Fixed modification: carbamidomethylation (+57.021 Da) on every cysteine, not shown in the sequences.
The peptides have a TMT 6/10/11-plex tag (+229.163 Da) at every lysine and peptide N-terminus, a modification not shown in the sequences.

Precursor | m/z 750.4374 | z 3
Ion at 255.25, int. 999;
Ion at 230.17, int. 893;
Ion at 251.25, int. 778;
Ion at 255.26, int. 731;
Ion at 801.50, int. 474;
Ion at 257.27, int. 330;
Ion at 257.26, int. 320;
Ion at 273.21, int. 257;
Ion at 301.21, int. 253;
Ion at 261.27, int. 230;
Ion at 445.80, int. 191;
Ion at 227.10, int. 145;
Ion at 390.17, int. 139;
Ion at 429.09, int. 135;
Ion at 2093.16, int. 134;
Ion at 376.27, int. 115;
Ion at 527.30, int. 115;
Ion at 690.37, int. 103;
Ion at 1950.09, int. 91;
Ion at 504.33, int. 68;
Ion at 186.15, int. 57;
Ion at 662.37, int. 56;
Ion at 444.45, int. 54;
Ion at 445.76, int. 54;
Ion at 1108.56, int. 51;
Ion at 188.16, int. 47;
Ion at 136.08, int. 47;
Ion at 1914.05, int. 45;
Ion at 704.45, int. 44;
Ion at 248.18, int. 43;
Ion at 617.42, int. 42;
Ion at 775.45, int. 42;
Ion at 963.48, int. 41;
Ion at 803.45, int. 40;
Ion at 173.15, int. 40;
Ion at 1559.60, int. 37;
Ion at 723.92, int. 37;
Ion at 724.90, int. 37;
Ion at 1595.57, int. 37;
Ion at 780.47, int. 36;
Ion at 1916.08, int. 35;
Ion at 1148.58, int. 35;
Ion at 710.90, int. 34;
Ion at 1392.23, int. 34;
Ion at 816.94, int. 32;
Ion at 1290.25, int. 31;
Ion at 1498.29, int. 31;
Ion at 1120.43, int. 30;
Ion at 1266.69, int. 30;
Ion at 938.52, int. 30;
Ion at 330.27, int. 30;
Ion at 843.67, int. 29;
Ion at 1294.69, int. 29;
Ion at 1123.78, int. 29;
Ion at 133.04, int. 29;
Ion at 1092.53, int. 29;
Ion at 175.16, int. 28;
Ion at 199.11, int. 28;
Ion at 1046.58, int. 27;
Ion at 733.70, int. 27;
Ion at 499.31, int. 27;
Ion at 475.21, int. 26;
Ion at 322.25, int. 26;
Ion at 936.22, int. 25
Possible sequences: {"APEYICQKPSIQK": "very strong"}
PTMs: only the fixed ones | Chemical formula: C93[13C]12H172N21[15N]3O27S | Explained intensity: 36% | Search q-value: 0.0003 | Protein's organism: Cyprinodon variegatus | Precursor neutral mass: 2248.290 Da
Ion assignments: y1+ (376.27) | y2+ (504.33) | y3+ (617.42) | y4+ (704.45) | y5+ (801.50) | y8++ (723.92) | y9++ (780.47) | b1+ (301.21) | b3+ (527.30) | b4+ (690.37) | b5+ (803.45) | b6+ (963.48) | b8++ (724.90) | b10++ (816.94) | a1+ (273.21) | a3+ (499.31) | a4+ (662.37) | a5+ (775.45) | internal PEY (390.17) | C(cam) immonium (133.04) | Y immonium (136.08) | cleaved tag (230.17)

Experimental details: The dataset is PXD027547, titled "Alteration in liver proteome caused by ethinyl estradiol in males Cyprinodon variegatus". The sample was sourced from Cyprinodon variegatus. Experimental condition: run type: fraction series; material: liver; sex: male; TMT mix: 5 ethinyl estradiol 100 ng/L pools and 5 solvent control (DMSO) pools; time: 7 days exposure. Digest: trypsin. Run on LTQ Orbitrap Elite.